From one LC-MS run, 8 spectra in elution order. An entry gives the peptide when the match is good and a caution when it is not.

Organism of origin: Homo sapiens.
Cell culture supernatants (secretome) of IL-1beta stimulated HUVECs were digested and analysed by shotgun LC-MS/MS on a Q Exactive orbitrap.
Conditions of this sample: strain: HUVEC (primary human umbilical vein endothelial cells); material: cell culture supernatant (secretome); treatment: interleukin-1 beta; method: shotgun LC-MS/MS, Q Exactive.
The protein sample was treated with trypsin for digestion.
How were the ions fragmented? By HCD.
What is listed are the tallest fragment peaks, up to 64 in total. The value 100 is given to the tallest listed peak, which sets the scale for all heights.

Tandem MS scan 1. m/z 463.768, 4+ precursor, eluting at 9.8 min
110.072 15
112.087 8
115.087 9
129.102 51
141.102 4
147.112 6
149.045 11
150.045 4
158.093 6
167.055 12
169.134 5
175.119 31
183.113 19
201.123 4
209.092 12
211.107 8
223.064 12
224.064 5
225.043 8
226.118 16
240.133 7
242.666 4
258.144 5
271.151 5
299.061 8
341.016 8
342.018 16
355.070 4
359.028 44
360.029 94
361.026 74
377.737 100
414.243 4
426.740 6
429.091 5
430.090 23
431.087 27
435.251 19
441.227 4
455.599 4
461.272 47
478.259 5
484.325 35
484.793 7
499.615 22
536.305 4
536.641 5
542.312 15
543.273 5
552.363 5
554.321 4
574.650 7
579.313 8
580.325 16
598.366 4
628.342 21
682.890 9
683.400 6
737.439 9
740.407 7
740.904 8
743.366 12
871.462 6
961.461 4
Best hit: LNKDGSLRVN[+0.9840]GGRPVLR
Confidence: near certain
Ion assignments:
  112.087 R-NH3 immonium
  158.093 y1-NH3
  175.119 y1
  211.107 b2-NH3
  240.133 GSL-H2O internal
  242.666 y4 2+
  258.144 GSL internal
  271.151 GGR internal
  377.737 y7 2+
  414.243 GSLR internal
  426.740 y8-NH3 2+
  435.251 y8 2+
  461.272 y13 3+
  484.325 y4
  499.615 y14 3+
  542.312 y15 3+
  554.321 y10-NH3 2+
  580.325 y16 3+
  682.890 y13-NH3 2+
  737.439 y7-NH3
  740.407 y14-NH3 2+
  740.904 y14-NH3 2+ isotope

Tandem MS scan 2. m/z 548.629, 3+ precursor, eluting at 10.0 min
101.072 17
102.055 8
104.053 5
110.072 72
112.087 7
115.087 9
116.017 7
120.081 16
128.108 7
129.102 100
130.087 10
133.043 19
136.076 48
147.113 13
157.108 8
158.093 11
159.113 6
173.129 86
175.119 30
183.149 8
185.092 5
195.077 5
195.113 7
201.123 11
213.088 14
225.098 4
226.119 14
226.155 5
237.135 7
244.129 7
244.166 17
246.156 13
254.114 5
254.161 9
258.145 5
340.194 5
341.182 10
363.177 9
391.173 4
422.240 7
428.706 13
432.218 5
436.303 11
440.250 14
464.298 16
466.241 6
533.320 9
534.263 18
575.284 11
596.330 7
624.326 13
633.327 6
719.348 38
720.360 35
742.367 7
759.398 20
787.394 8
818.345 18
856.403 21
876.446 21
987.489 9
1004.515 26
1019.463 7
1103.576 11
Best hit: TVPDKVQGVSVSNSAR
Confidence: near certain
Ion assignments:
  101.072 Q immonium
  112.087 R-NH3 immonium
  157.108 y1-H2O
  158.093 y1-NH3
  173.129 a2
  175.119 y1
  201.123 b2
  226.119 GVS-H2O internal
  244.129 GVS internal
  246.156 y2
  341.182 PDK internal
  440.250 VPDK internal
  534.263 y5
  633.327 y6
  720.360 y7
  876.446 y9
  987.489 y10-NH3
  1004.515 y10
  1103.576 y11

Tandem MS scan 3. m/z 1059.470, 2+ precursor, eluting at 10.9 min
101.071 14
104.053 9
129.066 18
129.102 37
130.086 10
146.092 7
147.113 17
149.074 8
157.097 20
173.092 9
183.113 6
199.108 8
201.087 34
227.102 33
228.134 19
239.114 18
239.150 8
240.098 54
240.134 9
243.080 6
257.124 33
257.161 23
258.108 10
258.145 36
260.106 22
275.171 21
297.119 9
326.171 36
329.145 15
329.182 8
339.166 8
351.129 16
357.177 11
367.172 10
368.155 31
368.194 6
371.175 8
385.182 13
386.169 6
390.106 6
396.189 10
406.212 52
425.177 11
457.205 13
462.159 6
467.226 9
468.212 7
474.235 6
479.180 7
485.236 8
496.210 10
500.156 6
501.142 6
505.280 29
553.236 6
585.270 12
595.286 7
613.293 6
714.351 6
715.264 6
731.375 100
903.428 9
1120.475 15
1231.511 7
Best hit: GVAEQQQQQGC[+57.0215]GDPEVMQK selected as M+1
Confidence: toss-up
Alternatives: GVAEQQQQ[+0.9840]QGC[+57.0215]GDPEVMQK (long shot); GVAEQQQ[+0.9840]QQGC[+57.0215]GDPEVMQK (long shot); GVAEQQQQQ[+0.9840]GC[+57.0215]GDPEVMQK (long shot)
Ion assignments under the best match:
  101.071 Q immonium
  104.053 M immonium
  129.102 a2
  130.086 y1-NH3
  147.113 y1
  157.097 b2
  173.092 AE-CO internal
  199.108 PE-CO internal
  201.087 AE internal
  227.102 PE internal
  228.134 b3
  240.098 EQ-H2O internal
  257.124 QQ internal
  257.161 y2-H2O
  258.108 EQ internal
  258.145 y2-NH3
  260.106 MQ internal
  275.171 y2
  326.171 PEV internal
  329.145 AEQ internal
  329.182 a4
  339.166 b4-H2O
  357.177 b4
  368.155 EQQ-H2O internal
  385.182 QQQ internal
  386.169 EQQ internal
  390.106 GC[+57.0215]GD internal
  406.212 y3
  457.205 AEQQ internal
  467.226 b5-H2O
  468.212 b5-NH3
  485.236 b5
  505.280 y4
  585.270 PEVMQ internal
  595.286 b6-H2O
  613.293 b6
  714.351 y6-NH3
  731.375 y6
  903.428 y8
  1120.475 y10
  1231.511 y11-NH3

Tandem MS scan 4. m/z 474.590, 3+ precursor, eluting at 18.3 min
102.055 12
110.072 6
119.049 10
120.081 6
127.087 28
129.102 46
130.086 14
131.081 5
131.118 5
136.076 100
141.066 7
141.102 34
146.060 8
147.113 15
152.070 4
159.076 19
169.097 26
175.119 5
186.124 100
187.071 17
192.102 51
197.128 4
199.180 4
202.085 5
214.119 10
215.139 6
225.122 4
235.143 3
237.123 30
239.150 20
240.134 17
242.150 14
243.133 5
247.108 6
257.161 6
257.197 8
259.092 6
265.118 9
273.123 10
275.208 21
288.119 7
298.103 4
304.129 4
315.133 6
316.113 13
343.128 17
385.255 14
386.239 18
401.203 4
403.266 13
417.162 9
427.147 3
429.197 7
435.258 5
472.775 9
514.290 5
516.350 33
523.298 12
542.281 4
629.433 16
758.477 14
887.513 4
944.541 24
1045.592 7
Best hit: NVYTGEEILQKK
Confidence: near certain
Ion assignments:
  102.055 E immonium
  129.102 y1-H2O
  130.086 y1-NH3
  131.081 TG-CO internal
  136.076 Y immonium
  141.066 TG-H2O internal
  147.113 y1
  159.076 TG internal
  186.124 a2
  187.071 GE internal
  214.119 b2
  215.139 EI-CO internal
  225.122 EI-H2O internal
  237.123 YT-CO internal
  242.150 LQ internal
  243.133 EI internal
  247.108 YT-H2O internal
  257.161 QK internal
  257.197 y2-H2O
  259.092 EE internal
  265.118 YT internal
  275.208 y2
  288.119 TGE internal
  298.103 GEE-H2O internal
  316.113 GEE internal
  385.255 y3-H2O
  386.239 y3-NH3
  403.266 y3
  417.162 TGEE internal
  429.197 GEEI internal
  435.258 y7-H2O 2+
  472.775 y8 2+
  514.290 y9-H2O 2+
  516.350 y4
  523.298 y9 2+
  629.433 y5
  758.477 y6
  887.513 y7
  944.541 y8
  1045.592 y9

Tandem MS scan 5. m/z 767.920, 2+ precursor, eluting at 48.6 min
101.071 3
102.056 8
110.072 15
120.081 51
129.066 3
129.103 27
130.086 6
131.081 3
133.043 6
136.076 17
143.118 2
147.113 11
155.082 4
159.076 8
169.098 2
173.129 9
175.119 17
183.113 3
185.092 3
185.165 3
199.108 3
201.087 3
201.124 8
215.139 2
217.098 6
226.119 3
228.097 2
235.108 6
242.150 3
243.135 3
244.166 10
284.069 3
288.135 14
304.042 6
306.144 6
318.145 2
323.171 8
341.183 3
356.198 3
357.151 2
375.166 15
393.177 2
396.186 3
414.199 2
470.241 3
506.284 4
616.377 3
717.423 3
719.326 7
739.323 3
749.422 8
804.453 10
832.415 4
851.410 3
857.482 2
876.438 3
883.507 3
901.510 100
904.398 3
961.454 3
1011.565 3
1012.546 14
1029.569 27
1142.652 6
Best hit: GTFSIQPSTGAITVR
Confidence: very likely
Ion assignments:
  101.071 Q immonium
  120.081 F immonium
  129.066 GA internal
  131.081 a2
  159.076 b2
  173.129 SI-CO internal
  175.119 y1
  183.113 SI-H2O internal
  185.092 PS internal
  201.124 SI internal
  215.139 IT internal
  217.098 FS-H2O internal
  226.119 QP internal
  235.108 FS internal
  242.150 IQ internal
  288.135 b3-H2O
  306.144 b3
  375.166 b4-H2O
  393.177 b4
  414.199 QPST internal
  506.284 y10-H2O 2+
  616.377 y6
  717.423 y7
  804.453 y8
  883.507 y9-H2O
  901.510 y9
  1011.565 y10-H2O
  1012.546 y10-NH3
  1029.569 y10
  1142.652 y11

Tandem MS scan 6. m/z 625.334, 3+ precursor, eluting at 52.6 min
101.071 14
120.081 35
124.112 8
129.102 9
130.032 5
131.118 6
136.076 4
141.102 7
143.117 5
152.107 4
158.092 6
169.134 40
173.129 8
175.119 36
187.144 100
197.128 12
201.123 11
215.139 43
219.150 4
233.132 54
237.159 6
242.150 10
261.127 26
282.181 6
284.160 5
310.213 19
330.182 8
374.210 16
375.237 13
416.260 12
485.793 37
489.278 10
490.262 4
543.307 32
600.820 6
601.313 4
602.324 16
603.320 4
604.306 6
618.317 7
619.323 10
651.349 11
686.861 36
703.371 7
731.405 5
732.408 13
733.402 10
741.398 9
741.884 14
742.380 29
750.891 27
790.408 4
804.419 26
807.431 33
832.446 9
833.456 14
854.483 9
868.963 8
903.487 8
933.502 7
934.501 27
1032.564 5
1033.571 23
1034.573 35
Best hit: M[+15.9949]LLQATDDVLRGELQR
Confidence: near certain
Ion assignments:
  101.071 Q immonium
  158.092 y1-NH3
  175.119 y1
  197.128 b2-CH4SO
  233.132 a2
  242.150 LQ internal
  261.127 b2
  310.213 b3-CH4SO
  374.210 b3
  416.260 y3
  485.793 y8 2+
  543.307 y9 2+
  600.820 y10 2+
  602.324 y5
  619.323 prec-H2O 3+
  651.349 y11 2+
  686.861 y12 2+
  741.398 y6-NH3
  741.884 y13-H2O 2+
  742.380 y13-NH3 2+
  750.891 y13 2+
  807.431 y14 2+
  854.483 y7-NH3

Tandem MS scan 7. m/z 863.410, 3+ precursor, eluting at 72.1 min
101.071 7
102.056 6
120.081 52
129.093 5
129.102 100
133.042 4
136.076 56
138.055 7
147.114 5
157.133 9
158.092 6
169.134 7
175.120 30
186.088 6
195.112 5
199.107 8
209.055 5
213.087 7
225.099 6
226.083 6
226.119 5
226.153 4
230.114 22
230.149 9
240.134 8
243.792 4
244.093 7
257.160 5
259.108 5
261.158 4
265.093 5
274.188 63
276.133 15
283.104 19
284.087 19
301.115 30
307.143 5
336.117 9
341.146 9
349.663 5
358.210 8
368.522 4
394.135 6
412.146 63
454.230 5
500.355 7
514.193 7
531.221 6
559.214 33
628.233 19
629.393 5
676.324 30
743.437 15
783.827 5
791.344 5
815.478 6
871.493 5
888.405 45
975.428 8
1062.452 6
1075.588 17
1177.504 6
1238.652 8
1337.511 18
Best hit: [+43.0058]-LDGKFSVVYAKC[+57.0215]DSSPDSAEDVR
Confidence: very likely
Ion assignments:
  102.056 E immonium
  120.081 F immonium
  129.102 a1
  133.042 C(cam) immonium
  136.076 Y immonium
  158.092 y1-NH3
  175.120 y1
  195.112 y3 2+
  213.087 PD internal
  257.160 y2-NH3
  274.188 y2
  676.324 y6
  791.344 y7
  888.405 y8
  975.428 y9
  1062.452 y10
  1177.504 y11
  1337.511 y12

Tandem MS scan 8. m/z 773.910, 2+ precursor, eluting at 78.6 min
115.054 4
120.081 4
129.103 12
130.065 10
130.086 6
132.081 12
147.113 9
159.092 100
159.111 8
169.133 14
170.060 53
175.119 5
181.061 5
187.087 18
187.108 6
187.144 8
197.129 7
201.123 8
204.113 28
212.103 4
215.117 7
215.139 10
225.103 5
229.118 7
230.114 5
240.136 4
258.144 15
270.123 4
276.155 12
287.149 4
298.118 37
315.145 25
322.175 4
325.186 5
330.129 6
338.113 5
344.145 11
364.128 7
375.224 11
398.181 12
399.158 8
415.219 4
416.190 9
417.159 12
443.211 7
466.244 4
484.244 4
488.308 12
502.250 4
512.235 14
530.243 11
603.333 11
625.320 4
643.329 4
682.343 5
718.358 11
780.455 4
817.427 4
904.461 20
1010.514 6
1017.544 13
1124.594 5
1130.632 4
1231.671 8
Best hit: WQTLLSVDDLVEK selected as M+1
Confidence: very likely
Ion assignments:
  129.103 y1-H2O
  130.086 y1-NH3
  147.113 y1
  159.092 W immonium
  159.111 SV-CO internal
  187.108 SV internal
  187.144 TL-CO internal
  197.129 TL-H2O internal
  201.123 LS internal
  212.103 QT-H2O internal
  215.139 TL internal
  229.118 DL internal
  230.114 QT internal
  258.144 y2-H2O
  276.155 y2
  287.149 a2
  298.118 b2-NH3
  315.145 b2
  330.129 VDD internal
  344.145 DDL internal
  375.224 y3
  398.181 b3-H2O
  415.219 LSVD internal
  416.190 b3
  417.159 SVDD internal
  443.211 VDDL internal
  488.308 y4
  603.333 y5
  718.358 y6
  817.427 y7
  904.461 y8
  1017.544 y9
  1130.632 y10
  1231.671 y11